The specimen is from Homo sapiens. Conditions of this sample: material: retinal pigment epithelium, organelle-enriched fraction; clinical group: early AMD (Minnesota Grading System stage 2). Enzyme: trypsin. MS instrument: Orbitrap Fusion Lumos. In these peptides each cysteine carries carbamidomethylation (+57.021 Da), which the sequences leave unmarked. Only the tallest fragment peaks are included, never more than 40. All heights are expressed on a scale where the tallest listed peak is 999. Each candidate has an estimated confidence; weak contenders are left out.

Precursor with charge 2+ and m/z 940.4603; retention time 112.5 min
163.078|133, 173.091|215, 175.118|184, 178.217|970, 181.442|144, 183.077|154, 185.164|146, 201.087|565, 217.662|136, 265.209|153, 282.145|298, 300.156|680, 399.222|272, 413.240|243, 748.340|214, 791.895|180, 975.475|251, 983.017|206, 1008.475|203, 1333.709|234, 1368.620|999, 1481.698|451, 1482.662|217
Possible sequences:
- EAVVLGSTDFLEDDIEK 90%
Elemental formula: C82H130N18O32
Monoisotopic mass: 1878.9099 Da
Matched intensity: 56%
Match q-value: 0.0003
Protein: Deubiquitinase DESI2 (DESI2, Q9BSY9)
Position in protein: 71-87
Measured neutral mass: 1878.906 Da
Order taken from the database: E1-A2, G6-D9, F10-L11, E12-K17
Annotated peaks: 173.091: a_2, 183.077: b_2-H2O, 201.087: b_2, 282.145: b_3-H2O, 300.156: b_3, 399.222: b_4, 748.340: y_6, 1008.475: y_8, 1368.620: y_12, 1481.698: y_13